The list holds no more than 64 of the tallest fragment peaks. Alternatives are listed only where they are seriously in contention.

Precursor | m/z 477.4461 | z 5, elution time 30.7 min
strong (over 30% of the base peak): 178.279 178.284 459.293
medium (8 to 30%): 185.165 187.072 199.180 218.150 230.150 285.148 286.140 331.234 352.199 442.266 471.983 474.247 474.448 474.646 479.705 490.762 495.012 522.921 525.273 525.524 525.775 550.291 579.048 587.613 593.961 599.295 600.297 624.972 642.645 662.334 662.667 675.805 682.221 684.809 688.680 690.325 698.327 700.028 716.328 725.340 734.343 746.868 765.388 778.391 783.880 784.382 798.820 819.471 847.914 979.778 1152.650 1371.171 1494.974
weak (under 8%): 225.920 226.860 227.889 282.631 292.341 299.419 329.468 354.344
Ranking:
1. ADVILLTHGHNDHVGDTEQIAK (good, 90%)
Mods: none
Elemental formula: C102H163N31O35
Theoretical neutral mass: 2382.1928 Da
Cleavages seen: 8 of 21
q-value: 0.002
Protein: UPF0173 metal-dependent hydrolase YtkL (ytkL, Q795U4)
Protein positions: 41-62
Protein's organism: Bacillus subtilis
Order taken from the database: A1-D2, L5-D16, A21-K22
Fragment annotation: 218.15: y2, 331.23: y3, 459.29: y4, 230.15: y4^2, 662.33: y18^3, 700.03: y19^3, 187.07: b2, 286.14: b3, 847.91: b16^2, 599.30: b17^3, 442.27: y4-17, 662.67: y18^3+i

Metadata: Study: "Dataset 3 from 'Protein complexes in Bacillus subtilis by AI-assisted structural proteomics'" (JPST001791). The sample was taken from Bacillus subtilis subsp. subtilis str. 168. The peptides result from digestion with trypsin. The spectra were recorded on Orbitrap Fusion Lumos.